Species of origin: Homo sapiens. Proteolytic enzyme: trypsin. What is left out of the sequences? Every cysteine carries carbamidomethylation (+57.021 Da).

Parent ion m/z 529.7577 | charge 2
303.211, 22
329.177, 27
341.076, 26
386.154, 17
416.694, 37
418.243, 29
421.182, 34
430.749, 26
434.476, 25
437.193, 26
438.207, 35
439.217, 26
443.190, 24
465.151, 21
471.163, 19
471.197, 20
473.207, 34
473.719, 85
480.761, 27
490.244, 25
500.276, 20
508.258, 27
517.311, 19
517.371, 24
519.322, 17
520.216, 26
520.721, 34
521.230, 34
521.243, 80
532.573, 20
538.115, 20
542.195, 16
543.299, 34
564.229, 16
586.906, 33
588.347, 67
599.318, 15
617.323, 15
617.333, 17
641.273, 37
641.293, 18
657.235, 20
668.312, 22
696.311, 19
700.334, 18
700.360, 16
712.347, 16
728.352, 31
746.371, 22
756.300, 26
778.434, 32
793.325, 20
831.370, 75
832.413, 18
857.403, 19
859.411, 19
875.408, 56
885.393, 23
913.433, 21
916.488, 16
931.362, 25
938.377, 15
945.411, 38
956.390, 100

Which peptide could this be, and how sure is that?
LNY(ph)AVDKR [99%]

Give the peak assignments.
303.211 is y2, 418.243 is y3, 471.163 is b3, 473.207 is y7++, 480.761 is parent-H3PO4++, 500.276 is y4-NH3, 517.311 is y4, 521.243 is parent-NH3++, 542.195 is b4, 588.347 is y5, 641.273 is b5, 756.300 is b6, 831.370 is y6, 945.411 is y7

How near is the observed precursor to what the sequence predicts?
The calculated m/z is 529.7552, so the error is +4.8 ppm.